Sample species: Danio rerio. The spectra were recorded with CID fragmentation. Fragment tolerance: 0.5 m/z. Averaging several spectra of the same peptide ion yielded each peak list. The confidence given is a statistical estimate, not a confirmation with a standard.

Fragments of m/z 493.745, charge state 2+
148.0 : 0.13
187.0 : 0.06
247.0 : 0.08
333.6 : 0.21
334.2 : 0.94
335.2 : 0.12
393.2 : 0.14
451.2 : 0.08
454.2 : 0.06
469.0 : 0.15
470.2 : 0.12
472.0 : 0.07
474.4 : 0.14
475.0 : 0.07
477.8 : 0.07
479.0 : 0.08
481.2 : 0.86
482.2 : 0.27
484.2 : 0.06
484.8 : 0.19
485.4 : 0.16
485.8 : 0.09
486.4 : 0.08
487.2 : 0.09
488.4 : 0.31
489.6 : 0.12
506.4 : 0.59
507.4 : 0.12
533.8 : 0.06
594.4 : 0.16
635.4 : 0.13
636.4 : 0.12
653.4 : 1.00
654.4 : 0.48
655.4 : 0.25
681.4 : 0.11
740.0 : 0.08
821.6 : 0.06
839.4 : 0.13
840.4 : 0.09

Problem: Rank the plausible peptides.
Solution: {"SFASLFSVE": 0.99}

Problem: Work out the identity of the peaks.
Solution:
mz,ion
148.0,y1
247.0,y2
334.2,y3
481.2,y4
594.4,y5
681.4,y6
393.2,b4
506.4,b5
653.4,b6
839.4,b8
488.4,b5-H2O
635.4,b6-H2O
821.6,b8-H2O
484.8,precursor-H2O^2
482.2,y4 M+1
507.4,b5 M+1
654.4,b6 M+1
840.4,b8 M+1

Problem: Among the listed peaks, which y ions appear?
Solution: y1, y2, y3, y4, y5 and y6.